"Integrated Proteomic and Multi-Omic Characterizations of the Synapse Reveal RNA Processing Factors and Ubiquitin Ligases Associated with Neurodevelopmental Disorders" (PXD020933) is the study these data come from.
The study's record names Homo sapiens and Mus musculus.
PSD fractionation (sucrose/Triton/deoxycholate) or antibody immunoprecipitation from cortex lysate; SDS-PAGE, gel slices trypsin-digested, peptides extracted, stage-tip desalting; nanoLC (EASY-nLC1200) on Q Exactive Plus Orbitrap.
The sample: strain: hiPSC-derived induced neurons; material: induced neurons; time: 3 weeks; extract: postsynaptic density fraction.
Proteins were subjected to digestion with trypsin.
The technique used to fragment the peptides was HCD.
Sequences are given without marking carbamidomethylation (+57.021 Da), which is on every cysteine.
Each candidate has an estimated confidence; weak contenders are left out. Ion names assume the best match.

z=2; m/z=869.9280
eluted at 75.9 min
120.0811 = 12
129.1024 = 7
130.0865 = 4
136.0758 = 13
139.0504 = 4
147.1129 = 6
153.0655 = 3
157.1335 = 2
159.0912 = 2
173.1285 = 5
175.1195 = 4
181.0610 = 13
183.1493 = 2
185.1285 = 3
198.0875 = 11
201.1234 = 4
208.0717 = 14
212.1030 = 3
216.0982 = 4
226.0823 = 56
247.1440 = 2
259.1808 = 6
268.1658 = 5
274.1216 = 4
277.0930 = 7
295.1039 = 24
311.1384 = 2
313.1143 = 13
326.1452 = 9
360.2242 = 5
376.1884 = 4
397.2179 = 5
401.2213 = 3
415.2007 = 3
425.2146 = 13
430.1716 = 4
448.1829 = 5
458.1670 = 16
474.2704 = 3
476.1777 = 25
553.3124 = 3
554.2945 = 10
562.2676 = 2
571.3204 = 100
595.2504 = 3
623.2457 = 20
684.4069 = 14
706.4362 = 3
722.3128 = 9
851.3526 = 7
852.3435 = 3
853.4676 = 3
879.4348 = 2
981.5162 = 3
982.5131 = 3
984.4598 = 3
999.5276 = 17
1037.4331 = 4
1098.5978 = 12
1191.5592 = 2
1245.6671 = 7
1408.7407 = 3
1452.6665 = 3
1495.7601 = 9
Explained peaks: 175.12: y1 +R, 1191.56: y11, 1452.67: y14 +GGF, 401.22: b4, 259.18: a2, 120.08: imm. F
Proposed peptide: (+26)-LFGGFNSSDTVTSPQR (low)
Neutral mass: 1737.841 Da